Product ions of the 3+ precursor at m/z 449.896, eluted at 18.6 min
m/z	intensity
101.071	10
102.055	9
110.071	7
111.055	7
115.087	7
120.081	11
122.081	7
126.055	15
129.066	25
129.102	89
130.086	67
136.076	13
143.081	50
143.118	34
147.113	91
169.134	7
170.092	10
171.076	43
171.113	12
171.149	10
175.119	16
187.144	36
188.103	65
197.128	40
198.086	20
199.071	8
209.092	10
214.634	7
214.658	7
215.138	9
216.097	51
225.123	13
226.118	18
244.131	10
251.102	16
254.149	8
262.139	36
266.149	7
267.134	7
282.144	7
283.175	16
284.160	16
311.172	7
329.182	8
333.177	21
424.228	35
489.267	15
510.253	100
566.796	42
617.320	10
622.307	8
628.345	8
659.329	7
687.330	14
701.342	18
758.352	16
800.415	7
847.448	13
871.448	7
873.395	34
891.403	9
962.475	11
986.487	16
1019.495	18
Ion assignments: 147.113 y1 +K | 262.139 y2 +D | 333.177 y3 +A | 489.267 y5 +GV | 847.448 y8 +SE[Methyl]K | 424.228 y8++ | 962.475 y9 +D | 1019.495 y10 +G | 510.253 y10++ | 566.796 y11++ +L | 617.320 y12++ +T | 216.097 b2 +NT | 329.182 b3 +L | 129.102 y1-H2O | 130.086 y1-NH3 | 244.131 y2-H2O | 198.086 b2-H2O | 199.071 b2-NH3 | 311.172 b3-H2O | 188.103 a2 | 143.118 LG-CO internal | 171.113 LG internal | 187.144 TL-CO internal | 197.128 TL-H2O internal | 215.138 TL internal
Matches:
* NTLGDSE[Methyl]KGVADK (prob. 0.45)
* NTLGDSEK[Methyl]GVADK (prob. 0.40)
From protein: Uncharacterized protein (PANT1444_LOCUS8548, A0A7S0EII7)
Precursor neutral mass: 1346.666 Da

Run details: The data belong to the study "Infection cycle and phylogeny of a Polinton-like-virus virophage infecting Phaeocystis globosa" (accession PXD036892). Conditions of this sample: method: Q Exactive HF. Proteins were digested with trypsin. The spectra were recorded with HCD fragmentation.